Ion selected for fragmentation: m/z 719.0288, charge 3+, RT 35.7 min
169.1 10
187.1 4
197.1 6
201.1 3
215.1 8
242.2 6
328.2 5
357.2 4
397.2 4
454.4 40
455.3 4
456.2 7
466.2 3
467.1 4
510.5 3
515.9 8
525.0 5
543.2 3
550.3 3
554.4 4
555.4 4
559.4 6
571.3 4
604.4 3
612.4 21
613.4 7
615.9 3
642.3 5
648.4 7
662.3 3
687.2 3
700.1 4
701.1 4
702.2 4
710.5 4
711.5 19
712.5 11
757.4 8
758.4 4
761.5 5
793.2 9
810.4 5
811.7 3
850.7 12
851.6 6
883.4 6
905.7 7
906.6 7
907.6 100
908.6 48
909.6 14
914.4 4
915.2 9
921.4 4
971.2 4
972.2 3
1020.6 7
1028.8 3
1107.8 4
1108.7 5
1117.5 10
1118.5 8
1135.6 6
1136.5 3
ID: VDIQDADGSM(+15.99)SLPVVGGTHLK
Probability: 0.99
Other candidates: none close
Modified residues: oxidation on M10; Molecular formula: C91H151N25O33S; Intensity explained: 69%; Backbone bonds with an ion: 14 of 20; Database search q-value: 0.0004; From protein: DUF362 domain-containing protein (Ccel_0906, B8I8P5); Residues: 150-170; Taxon: Ruminiclostridium cellulolyticum; Order taken from the database: G8-M10, G16-T18, H19-K21
Labelled peaks:
- a(2), 187.1
- b(2)-H2O, 197.1
- b(2), 215.1
- b(3), 328.2
- y(3), 397.2
- y(9)²⁺, 454.4
- b(4), 456.2
- b(5), 571.3
- y(6), 612.4
- y(6) isotope, 613.4
- b(6), 642.3
- y(14)²⁺, 700.1
- y(7), 711.5
- y(7) isotope, 712.5
- b(7) or y(15)²⁺, 757.4
- y(16)²⁺, 793.2
- y(8), 810.4
- y(17)²⁺, 850.7
- b(9)-H2O, 883.4
- y(9), 907.6
- y(9) isotope, 908.6
- y(19)²⁺, 971.2
- y(10), 1020.6
- y(20)²⁺, 1028.8
- y(11), 1107.8
- b(11)-H2O, 1117.5
- b(11)-H2O isotope, 1118.5
- b(11), 1135.6
- b(11) isotope, 1136.5

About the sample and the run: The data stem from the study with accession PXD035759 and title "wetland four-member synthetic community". Conditions of this sample: organism: Ruminiclostridium cellulolyticum + Desulfovibrio vulgaris + Methanospirillum hungatei + Methanosaeta concilii; strain: H10 + Hildenborough + JF-1 + GP6; material: cells (quad-culture cell pellet); medium: modified VM medium with 10 g/L cellulose. Protein cleavage by trypsin. Acquisition: HCD on LTQ Orbitrap Elite. Fragment tolerance: 0.5 m/z.